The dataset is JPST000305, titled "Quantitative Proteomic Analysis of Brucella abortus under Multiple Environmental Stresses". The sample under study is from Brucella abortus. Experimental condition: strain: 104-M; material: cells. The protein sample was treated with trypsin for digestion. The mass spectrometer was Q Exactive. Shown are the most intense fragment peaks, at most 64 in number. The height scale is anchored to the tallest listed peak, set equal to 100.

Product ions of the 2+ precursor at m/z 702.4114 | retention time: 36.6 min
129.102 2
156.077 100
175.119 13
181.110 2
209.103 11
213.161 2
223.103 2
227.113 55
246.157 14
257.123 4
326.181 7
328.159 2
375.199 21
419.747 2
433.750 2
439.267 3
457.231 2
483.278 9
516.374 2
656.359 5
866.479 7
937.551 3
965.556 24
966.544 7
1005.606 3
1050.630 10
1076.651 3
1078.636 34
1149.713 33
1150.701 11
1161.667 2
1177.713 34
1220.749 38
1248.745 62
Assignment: AANAATRPIVLVAH (99%)
Modifications: none
Formula: C62H106N20O17
Theoretical neutral mass: 1402.8045 Da
Mass error: +2.7 ppm
Matched intensity: 83%
Bonds covered: 9 of 13
Protein match: Serine hydrolase family protein (BruAb1_0858, Q57DR0)
Location: 56-69
Taxon: Brucella abortus
Residues whose order the peaks leave open: A1-N3, T6-R7, P8-I9
Assignments: 156.077 y_1; 209.103 y_2-H2O; 213.161 internal IV; 227.113 y_2; 257.123 b_3; 326.181 y_3; 328.159 b_4; 433.750 b_9++; 439.267 y_4; 483.278 b_10++; 656.359 b_7; 866.479 b_9; 937.551 a_10; 965.556 b_10; 1005.606 y_9; 1076.651 y_10; 1078.636 b_11; 1149.713 a_12; 1177.713 b_12; 1220.749 a_13; 1248.745 b_13